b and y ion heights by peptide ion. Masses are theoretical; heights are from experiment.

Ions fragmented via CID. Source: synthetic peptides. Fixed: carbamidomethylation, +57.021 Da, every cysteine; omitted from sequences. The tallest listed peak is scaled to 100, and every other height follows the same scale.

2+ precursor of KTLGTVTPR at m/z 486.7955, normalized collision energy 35
[175.119,3] <y1>
[230.150,9] <b2>
[272.172,7] <y2>
[343.234,4] <b3>
[373.219,13] <y3>
[400.255,3] <b4>
[472.288,15] <y4>
[501.303,3] <b5>
[573.336,16] <y5>
[600.372,4] <b6>
[630.357,59] <y6>
[701.419,5] <b7>
[743.441,83] <y7>
[798.472,1] <b8>
[844.489,100] <y8>

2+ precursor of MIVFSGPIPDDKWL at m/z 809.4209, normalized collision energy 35
[245.132,2] <b2>
[318.181,4] <y2>
[344.200,5] <b3>
[446.276,3] <y3>
[491.269,3] <b4>
[520.774,1] <y9^2+>
[561.303,5] <y4>
[564.290,1] <y10^2+>
[578.301,5] <b5>
[635.322,5] <b6>
[637.824,5] <y11^2+>
[650.834,2] <b12^2+>
[676.330,3] <y5>
[687.359,25] <y12^2+>
[732.375,4] <b7>
[743.874,61] <b13^2+>
[773.383,100] <y6>
[845.459,51] <b8>
[886.467,7] <y7>
[942.512,1] <b9>
[983.520,11] <y8>
[1040.541,12] <y9>
[1057.539,3] <b10>
[1127.573,10] <y10>
[1172.566,4] <b11>
[1274.642,17] <y11>
[1300.661,14] <b12>
[1373.710,6] <y12>

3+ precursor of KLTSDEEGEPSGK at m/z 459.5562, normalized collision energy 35
[147.113,2] <y1>
[194.613,12] <y4^2+>
[204.134,3] <y2>
[215.637,1] <b4^2+>
[242.186,7] <b2>
[259.134,5] <y5^2+>
[273.150,2] <b5^2+>
[287.645,11] <y6^2+>
[291.166,3] <y3>
[337.671,16] <b6^2+>
[343.234,21] <b3>
[352.167,12] <y7^2+>
[388.219,100] <y4>
[402.193,71] <b7^2+>
[416.688,12] <y8^2+>
[430.266,15] <b4>
[474.201,1] <y9^2+>
[495.225,59] <b9^2+>
[517.262,13] <y5>
[543.751,3] <b10^2+>
[545.293,16] <b5>
[568.241,4] <y11^2+>
[574.283,77] <y6>
[587.267,5] <b11^2+>
[615.778,5] <b12^2+>
[624.783,8] <y12^2+>
[674.336,24] <b6>
[703.326,14] <y7>
[803.378,12] <b7>
[860.400,3] <b8>
[989.442,5] <b9>

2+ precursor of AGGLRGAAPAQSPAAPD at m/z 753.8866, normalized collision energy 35
[231.098,16] <y2>
[302.135,4] <y3>
[327.688,3] <b8^2+>
[455.272,2] <b5>
[470.225,15] <y5>
[519.278,2] <b12^2+>
[557.257,14] <y6>
[567.804,2] <b13^2+>
[583.331,11] <b7>
[603.323,9] <b14^2+>
[638.841,100] <b15^2+>
[654.368,56] <b8>
[685.315,3] <y7>
[687.368,12] <b16^2+>
[718.368,2] <y16^2+>
[822.458,4] <b10>
[853.405,45] <y9>
[924.442,6] <y10>
[950.517,22] <b11>
[1037.549,27] <b12>
[1052.501,2] <y12>
[1205.639,8] <b14>
[1276.676,65] <b15>

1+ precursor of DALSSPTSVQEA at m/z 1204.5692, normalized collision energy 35
[533.257,2] <y5>
[571.272,1] <b6>
[672.320,6] <b7>
[731.357,100] <y7>
[759.352,9] <b8>
[818.389,39] <y8>
[858.420,65] <b9>
[905.421,23] <y9>
[986.479,31] <b10>
[1018.505,20] <y10>
[1089.542,3] <y11>
[1115.521,95] <b11>

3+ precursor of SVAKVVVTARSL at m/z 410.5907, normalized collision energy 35
[132.102,4] <y1>
[187.108,10] <b2>
[188.121,1] <y3^2+>
[219.134,3] <y2>
[223.640,1] <y4^2+>
[243.158,1] <b5^2+>
[274.164,17] <y5^2+>
[292.692,3] <b6^2+>
[323.698,7] <y6^2+>
[342.226,17] <b7^2+>
[373.232,6] <y7^2+>
[375.235,7] <y3>
[386.240,5] <b4>
[392.750,30] <b8^2+>
[422.766,1] <y8^2+>
[428.269,1] <b9^2+>
[446.272,11] <y4>
[485.308,6] <b5>
[486.814,2] <y9^2+>
[506.319,2] <b10^2+>
[522.332,100] <y10^2+>
[547.320,29] <y5>
[549.835,18] <b11^2+>
[571.866,4] <y11^2+>
[584.377,16] <b6>
[646.388,2] <y6>
[683.445,9] <b7>

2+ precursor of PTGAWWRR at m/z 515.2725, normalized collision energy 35
[175.119,61] <y1>
[199.108,21] <b2>
[256.129,17] <b3>
[327.166,23] <b4>
[331.220,7] <y2>
[352.193,10] <y4^2+>
[387.712,30] <y5^2+>
[416.222,67] <y6^2+>
[428.217,11] <b7^2+>
[466.746,52] <y7^2+>
[699.325,16] <b6>
[703.379,18] <y4>
[774.416,4] <y5>
[831.437,16] <y6>
[855.426,100] <b7>
[932.485,6] <y7>